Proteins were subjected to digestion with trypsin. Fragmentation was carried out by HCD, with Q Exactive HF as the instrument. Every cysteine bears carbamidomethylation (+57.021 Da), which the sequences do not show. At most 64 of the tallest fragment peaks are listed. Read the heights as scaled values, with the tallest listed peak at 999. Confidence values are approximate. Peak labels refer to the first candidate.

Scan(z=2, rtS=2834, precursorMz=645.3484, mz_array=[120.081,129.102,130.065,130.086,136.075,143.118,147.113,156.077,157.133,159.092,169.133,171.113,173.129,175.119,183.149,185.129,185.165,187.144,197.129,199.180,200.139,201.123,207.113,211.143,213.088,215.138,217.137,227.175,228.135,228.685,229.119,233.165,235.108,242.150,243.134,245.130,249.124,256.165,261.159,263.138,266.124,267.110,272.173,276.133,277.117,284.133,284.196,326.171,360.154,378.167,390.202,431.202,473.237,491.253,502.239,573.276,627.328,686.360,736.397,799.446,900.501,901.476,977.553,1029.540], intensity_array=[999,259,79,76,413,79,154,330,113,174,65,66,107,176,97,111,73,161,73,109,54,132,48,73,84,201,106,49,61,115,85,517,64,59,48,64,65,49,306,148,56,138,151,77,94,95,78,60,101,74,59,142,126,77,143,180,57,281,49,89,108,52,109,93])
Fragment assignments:
mz,ion
156.077,y1+ +H
284.133,y2+ +Q
431.202,y3+ +F
502.239,y4+ +A
573.276,y5+ +A
686.360,y6+ +L
799.446,y7+ +I
900.501,y8+ +T
1029.540,y9+ +E
261.159,b2+ +IF
390.202,b3+ +E
491.253,b4+ +T
266.124,y2-H2O+
267.110,y2-NH3+
473.237,b4-H2O+
233.165,a2+
157.133,int. LA-CO
185.129,int. LA
187.144,int. TI-CO
197.129,int. TI-H2O
199.180,int. IL-CO
215.138,int. TI
227.175,int. IL
249.124,int. FE-CO
256.165,int. LAA
276.133,int. FQ
277.117,int. FE
360.154,int. FET-H2O
378.167,int. FET
120.081,F immonium
Top hit: IFETILAAFQH - near certain, 99%
PTMs: none; Error: +0.5 ppm; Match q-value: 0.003; Taxon: Sus scrofa; Observed mass: 1288.682 Da; Termini: one end was not made by the enzyme; Order not fixed by the main ion series: I1-F2